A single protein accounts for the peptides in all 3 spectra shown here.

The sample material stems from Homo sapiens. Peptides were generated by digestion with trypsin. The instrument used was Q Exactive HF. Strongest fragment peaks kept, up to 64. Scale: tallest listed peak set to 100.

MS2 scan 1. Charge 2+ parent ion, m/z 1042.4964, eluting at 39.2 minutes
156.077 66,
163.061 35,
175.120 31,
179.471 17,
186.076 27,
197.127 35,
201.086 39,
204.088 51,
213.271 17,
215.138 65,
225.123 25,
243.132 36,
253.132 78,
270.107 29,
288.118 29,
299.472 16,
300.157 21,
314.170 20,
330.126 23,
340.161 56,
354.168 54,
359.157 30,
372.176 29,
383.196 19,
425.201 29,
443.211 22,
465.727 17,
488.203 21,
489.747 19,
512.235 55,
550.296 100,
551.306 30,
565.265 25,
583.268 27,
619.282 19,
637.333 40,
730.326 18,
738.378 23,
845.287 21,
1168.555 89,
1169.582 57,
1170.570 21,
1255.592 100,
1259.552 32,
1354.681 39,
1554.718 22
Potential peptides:
1. EIEASAEVSPTTMTSPISPH (0.99)
Ion assignments: y5+ 550.296; y12+ 1255.592; y11+ 1168.555; y2+ 253.132; y1+ 156.077; a2+ 215.138; y3+ 340.161; b5-H2O+ 512.235; b3-H2O+ 354.168; y6+ 637.333; int EA 201.086; y13+ 1354.681; b2+ 243.132; int EASA 359.157; b4-H2O+ 425.201; b3+ 372.176; int EAS 288.118; int EAS-H2O 270.107; b6-H2O+ 583.268; b2-H2O+ 225.123; y7+ 738.378; b4+ 443.211; y15+ 1554.718; int AEV 300.157; int IEA 314.170; b7+ 730.326

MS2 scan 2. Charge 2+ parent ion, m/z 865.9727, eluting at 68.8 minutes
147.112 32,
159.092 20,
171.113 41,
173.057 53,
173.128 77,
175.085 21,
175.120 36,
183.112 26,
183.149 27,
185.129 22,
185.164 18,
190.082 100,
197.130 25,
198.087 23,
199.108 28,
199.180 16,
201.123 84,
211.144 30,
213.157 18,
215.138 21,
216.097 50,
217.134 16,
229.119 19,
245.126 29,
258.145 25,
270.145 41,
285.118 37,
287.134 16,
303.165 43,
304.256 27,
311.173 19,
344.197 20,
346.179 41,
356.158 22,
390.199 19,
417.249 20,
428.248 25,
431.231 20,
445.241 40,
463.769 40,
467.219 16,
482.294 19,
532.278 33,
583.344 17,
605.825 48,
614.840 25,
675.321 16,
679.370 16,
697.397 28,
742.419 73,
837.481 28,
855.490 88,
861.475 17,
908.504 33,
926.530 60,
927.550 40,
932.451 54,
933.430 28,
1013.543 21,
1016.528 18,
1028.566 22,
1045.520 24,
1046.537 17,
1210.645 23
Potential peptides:
1. TPFVSPLLASQSLSIGN (0.99)
Ion assignments: y2+ 190.082; b8+ 855.490; b7+ 742.419; b9+ 926.530; y2-NH3+ 173.057; y3+ 303.165; a2+ 171.113; b3+ 346.179; b4+ 445.241; b5+ 532.278; b8-H2O+ 837.481; b2+ 199.108; int SIG 258.145; b12-H2O+ 1210.645; int PFVS 431.231; a4+ 417.249; int PFV 344.197; int PLLAS 482.294; y4+ 390.199; int ASQ 287.134

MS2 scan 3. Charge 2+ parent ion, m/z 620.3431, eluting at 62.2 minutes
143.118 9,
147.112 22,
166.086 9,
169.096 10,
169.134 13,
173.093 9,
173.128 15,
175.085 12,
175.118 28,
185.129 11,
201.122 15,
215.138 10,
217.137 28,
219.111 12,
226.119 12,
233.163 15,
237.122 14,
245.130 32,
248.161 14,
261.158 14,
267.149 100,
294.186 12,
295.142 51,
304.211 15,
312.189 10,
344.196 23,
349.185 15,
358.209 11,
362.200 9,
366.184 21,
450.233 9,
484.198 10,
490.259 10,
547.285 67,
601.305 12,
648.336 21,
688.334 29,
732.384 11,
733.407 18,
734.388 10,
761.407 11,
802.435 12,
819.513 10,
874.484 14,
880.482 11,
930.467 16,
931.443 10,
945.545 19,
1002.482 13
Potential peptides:
1. FFALLTPTW[+15.9949]K (0.90)
Ion assignments: a2+ 267.149; y4+ 547.285; b2+ 295.142; y1+ 147.112; y5+ 648.336; b3+ 366.184; y8+ 945.545; y2+ 349.185; y6+ 761.407; int LTP 312.189; y3+ 450.233

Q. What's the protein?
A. Acrosin-binding protein (ACRBP, Q8NEB7).

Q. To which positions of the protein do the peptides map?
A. FFALLTPTWK (46-55), EIEASAEVSPTTMTSPISPH (137-156), TPFVSPLLASQSLSIGN (402-418).

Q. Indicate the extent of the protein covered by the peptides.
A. Out of 543 residues, 47; that is 9%.